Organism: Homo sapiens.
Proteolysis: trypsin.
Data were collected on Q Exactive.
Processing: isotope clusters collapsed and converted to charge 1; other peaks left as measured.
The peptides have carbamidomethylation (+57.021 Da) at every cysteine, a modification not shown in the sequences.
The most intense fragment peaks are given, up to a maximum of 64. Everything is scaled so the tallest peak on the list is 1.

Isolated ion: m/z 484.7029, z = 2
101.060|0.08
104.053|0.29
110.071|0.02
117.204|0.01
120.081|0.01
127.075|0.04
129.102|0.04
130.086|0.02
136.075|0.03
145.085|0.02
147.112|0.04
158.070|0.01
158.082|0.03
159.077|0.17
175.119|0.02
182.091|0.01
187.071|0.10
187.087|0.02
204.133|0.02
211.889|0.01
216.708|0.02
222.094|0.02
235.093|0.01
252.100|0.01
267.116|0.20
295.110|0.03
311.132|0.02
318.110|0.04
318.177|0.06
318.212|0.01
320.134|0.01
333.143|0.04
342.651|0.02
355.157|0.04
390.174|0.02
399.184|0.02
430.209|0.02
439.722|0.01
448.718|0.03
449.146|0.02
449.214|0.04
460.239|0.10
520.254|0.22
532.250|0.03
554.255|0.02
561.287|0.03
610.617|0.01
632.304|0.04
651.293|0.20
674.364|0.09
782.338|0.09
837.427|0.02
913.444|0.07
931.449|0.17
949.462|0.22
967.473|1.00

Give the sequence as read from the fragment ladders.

The precursor sits at m/z 484.7029 with charge 2+, so the neutral mass is 967.391 Da.

y series (read from the C-terminus; start 19.018, water plus a proton):
y1 147.112: +128.094 = K
y2 204.133: +57.021 = G
y3 318.177: +114.044 = N
y4 449.214: +131.037 = M
y5 520.254: +71.040 = A
y6 651.293: +131.039 = M
y7 782.338: +131.045 = M
From the last y ion up to MH+: 186.06 = a gap that fits W, or A + D, or E + G (order open)

b-ion ladder, read starting at the N-terminus, from a single proton (1.007):
b 187.071: +186.064 = a gap that fits W, or A + D, or E + G (order open)
b 318.110: +131.039 = M
b 449.146: +131.036 = M

What the steps support is [gap 186.064]MMAMNGK; they leave the rest open.

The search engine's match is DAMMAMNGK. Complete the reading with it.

Gap 186.064 -> DA (186.064)
Total: 967.393 Da calculated, 967.391 Da from the precursor.

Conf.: 99%
Assigned peaks:
imm(M)	104.053
y1-H2O	129.102
y1-NH3	130.086
y1	147.112
a2	159.077
b2	187.071
y2	204.133
b3	318.110
y3	318.177
b4	449.146
y4	449.214
y5	520.254
y6	651.293
y7	782.338